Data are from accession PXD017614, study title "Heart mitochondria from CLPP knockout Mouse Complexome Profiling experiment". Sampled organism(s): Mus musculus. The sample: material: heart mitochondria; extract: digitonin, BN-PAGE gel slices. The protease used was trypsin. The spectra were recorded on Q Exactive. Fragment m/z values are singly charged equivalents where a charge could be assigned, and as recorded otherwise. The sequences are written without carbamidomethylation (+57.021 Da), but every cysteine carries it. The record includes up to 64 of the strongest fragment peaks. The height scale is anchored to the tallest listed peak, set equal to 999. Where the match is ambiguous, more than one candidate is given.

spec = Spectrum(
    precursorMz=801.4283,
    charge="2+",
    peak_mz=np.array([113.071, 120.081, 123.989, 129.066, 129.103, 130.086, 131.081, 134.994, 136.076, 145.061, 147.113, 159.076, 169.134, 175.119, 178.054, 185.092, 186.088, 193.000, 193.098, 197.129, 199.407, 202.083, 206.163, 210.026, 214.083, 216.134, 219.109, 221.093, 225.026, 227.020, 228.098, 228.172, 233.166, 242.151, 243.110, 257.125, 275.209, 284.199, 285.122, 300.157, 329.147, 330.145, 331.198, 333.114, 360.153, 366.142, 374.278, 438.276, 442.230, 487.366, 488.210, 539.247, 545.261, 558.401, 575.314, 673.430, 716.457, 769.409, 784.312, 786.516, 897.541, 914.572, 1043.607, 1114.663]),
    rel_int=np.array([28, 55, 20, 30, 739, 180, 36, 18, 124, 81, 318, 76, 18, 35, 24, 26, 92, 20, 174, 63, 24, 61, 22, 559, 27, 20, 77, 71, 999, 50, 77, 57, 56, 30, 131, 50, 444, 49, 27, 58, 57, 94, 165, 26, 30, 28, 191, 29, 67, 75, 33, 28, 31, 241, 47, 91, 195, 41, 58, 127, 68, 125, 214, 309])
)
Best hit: ASSGGQAEQLDALVKK
Match confidence: secure, 99%
PTMs: none | Share of listed intensity explained: 53% | Backbone bonds with an ion: 12 of 15 | Source protein: Glutaredoxin-related protein 5, mitochondrial (Glrx5, Q80Y14) | Protein positions: 32-47 | Species: Mus musculus | Specificity: one end was not made by the enzyme | Residues the ladder does not order: A1-S2, S3-G5
Peak identities:
m/z 129.103: y1-H2O
m/z 130.086: y1-NH3
m/z 131.081: a2
m/z 147.113: y1
m/z 159.076: b2
m/z 202.083: SGG internal
m/z 228.098: b3-H2O
m/z 243.110: GGQ internal
m/z 257.125: GQA internal
m/z 275.209: y2
m/z 284.199: ALV internal
m/z 285.122: b4-H2O
m/z 300.157: LDA internal
m/z 329.147: QAE internal
m/z 330.145: SGGQ internal
m/z 360.153: b5
m/z 374.278: y3
m/z 442.230: AEQL internal
m/z 487.366: y4
m/z 488.210: b6
m/z 558.401: y5
m/z 673.430: y6
m/z 786.516: y7
m/z 897.541: y8-NH3
m/z 914.572: y8
m/z 1043.607: y9
m/z 1114.663: y10